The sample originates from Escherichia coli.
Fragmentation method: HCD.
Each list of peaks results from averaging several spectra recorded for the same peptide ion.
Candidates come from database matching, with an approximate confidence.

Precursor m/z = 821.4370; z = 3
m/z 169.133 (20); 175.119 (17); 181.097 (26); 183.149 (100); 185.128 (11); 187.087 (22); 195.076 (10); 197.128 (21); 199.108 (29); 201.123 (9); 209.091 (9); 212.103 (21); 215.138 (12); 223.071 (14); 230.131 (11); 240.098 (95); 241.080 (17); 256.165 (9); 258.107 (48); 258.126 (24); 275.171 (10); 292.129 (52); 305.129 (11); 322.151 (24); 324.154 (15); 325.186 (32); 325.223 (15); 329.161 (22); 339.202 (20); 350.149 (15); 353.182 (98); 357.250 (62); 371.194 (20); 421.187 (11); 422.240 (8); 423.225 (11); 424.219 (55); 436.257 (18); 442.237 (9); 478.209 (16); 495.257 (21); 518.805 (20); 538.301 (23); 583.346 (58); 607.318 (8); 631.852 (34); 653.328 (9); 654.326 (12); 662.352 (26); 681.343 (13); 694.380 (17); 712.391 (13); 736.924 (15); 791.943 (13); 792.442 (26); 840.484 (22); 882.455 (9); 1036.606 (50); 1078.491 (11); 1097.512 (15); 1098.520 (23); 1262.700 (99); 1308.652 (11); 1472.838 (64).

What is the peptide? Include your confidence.
EQLAAWYQPIPEPVKEPEPIK
P(correct): 0.99
Other contenders: none in contention

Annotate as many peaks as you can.
y3: 357.250
y5: 583.346
y6: 712.391
y7: 840.484
y9: 1036.606
y9++: 518.805
y11: 1262.700
y11++: 631.852
y13: 1472.838
y13++: 736.924
b2: 258.107
b3: 371.194
y6-H2O: 694.380
y14-H2O++: 791.943
y14-NH3++: 792.442
b2-H2O: 240.098
b2-NH3: 241.080
b3-H2O: 353.182
b4-H2O: 424.219
b5-H2O: 495.257
b6-H2O: 681.343
int PV-CO: 169.133
int LA: 185.128
int PV: 197.128
int AW-CO: 230.131
int LAA: 256.165
int AW: 258.126
int YQ: 292.129
int WY-CO: 322.151
int PEP: 324.154
int PVK: 325.223
int AAW: 329.161
int QPI: 339.202
int WY: 350.149
int AWY: 421.187
int PEPV: 423.225
int QPIP: 436.257
int WYQ: 478.209